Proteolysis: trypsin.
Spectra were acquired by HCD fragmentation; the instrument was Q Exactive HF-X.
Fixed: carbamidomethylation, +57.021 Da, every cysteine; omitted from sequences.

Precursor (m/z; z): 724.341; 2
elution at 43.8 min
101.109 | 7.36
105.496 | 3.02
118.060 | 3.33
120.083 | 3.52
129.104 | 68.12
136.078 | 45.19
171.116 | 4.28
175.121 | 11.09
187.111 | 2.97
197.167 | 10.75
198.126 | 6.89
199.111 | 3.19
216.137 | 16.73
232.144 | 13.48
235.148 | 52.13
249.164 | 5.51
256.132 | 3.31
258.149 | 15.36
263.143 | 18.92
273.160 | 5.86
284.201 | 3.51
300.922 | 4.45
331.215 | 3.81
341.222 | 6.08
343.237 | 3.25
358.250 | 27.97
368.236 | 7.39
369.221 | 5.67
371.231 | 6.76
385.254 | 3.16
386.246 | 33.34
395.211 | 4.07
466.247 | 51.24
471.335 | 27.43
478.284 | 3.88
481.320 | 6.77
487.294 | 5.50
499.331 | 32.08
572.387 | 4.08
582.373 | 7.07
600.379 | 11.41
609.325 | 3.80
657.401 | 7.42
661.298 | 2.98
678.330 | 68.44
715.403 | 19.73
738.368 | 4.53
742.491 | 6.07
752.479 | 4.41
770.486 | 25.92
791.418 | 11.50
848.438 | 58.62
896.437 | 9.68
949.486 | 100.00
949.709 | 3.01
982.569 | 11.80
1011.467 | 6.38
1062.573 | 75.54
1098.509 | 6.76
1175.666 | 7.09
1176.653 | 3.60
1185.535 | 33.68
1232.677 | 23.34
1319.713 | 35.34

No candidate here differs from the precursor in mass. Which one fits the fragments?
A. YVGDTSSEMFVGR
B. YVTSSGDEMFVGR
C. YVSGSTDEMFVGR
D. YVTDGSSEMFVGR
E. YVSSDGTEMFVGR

Result: E, YVSSDGTEMFVGR. Looking at matched b and y ions, we get 8 for A, 8 for B, 9 for C, 8 for D and 11 for E.

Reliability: 99%
Annotated peaks: {"y1": 175.121, "y2": 232.144, "y3": 331.215, "y4": 478.284, "y5": 609.325, "y6": 738.368, "y8": 896.437, "y9": 1011.467, "y10": 1098.509, "y11": 1185.535, "b2": 263.143, "a2": 235.148, "imm. F": 120.083, "imm. Y": 136.078}